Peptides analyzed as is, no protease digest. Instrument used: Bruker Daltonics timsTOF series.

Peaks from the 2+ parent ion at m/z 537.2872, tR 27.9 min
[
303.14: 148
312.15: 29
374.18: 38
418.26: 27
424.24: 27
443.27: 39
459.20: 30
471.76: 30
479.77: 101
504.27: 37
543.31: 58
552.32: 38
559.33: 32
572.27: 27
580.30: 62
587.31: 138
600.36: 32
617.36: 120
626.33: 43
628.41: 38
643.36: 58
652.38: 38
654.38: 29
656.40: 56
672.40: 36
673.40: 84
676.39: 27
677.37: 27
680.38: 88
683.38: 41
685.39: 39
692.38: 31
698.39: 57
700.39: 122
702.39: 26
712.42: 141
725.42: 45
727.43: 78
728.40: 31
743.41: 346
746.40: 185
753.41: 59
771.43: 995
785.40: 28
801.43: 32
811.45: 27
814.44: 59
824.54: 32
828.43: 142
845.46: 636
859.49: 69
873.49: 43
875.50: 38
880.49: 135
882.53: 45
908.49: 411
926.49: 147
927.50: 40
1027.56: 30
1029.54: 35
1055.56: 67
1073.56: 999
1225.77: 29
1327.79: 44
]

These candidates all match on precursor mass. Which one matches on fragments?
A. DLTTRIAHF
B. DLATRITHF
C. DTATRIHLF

DLTTRIAHF, choice A.

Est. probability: 99%
What each peak is: 303.14 [y2], 312.15 [b3-H2O], 374.18 [y3], 479.77 [y8 2+], 587.31 [b5], 626.33 [y5-NH3], 643.36 [y5], 672.40 [a6], 683.38 [b6-NH3], 700.39 [b6], 753.41 [b7-H2O], 771.43 [b7], 828.43 [y7-NH3], 845.46 [y7], 880.49 [a8], 908.49 [b8], 1073.56 [prec]